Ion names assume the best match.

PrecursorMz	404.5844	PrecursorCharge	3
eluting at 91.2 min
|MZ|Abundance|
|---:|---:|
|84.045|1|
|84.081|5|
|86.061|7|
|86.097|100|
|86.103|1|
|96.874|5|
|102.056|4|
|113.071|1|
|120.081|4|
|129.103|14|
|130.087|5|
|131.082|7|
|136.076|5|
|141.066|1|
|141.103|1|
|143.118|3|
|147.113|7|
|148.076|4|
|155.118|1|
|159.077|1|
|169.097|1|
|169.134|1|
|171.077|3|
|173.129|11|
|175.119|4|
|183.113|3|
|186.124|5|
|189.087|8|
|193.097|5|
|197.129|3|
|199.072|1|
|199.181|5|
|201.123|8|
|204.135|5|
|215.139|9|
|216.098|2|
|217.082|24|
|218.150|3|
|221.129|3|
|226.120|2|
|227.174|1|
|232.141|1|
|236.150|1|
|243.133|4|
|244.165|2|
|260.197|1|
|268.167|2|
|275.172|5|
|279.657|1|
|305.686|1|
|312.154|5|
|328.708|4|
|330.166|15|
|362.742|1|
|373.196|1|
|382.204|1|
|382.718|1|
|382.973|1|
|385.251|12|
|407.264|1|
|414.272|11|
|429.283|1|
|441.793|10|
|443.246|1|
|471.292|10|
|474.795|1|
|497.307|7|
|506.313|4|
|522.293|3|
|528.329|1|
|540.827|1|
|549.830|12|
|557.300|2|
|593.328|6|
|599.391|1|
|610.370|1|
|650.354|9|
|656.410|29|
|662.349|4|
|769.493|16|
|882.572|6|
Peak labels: y1 = 147.113, y2 = 218.150, y4 = 414.272, y5 = 599.391, y6 = 656.410, y6²⁺ = 328.708, y7 = 769.493, y7²⁺ = 385.251, y8 = 882.572, y8²⁺ = 441.793, y9²⁺ = 506.313, y10²⁺ = 549.830, b2 = 201.123, b3 = 330.166, b4 = 443.246, y1-H2O = 129.103, y1-NH3 = 130.087, y9-H2O²⁺ = 497.307, y10-H2O²⁺ = 540.827, b2-H2O = 183.113, b3-H2O = 312.154, a2 = 173.129, internal PV-CO = 169.134, internal SE-CO = 189.087, internal PV = 197.129, internal SE-H2O = 199.072, internal LL-CO = 199.181, internal EL-CO = 215.139, internal SE = 217.082, internal LL = 227.174, internal EL = 243.133, internal PVA = 268.167, E-H2O immonium = 84.045, K-NH3 immonium = 84.081, L/I immonium = 86.097, E immonium = 102.056
Top candidate: LSELLGK[Carbamidomethyl]PVAK [55%]
Neutral mass: 1210.731 Da

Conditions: The sample: organism: Synechococcus; treatment: cyanophage infection. Enzymatic digestion was performed using trypsin. Fragmentation was carried out by HCD, with Q Exactive as the instrument.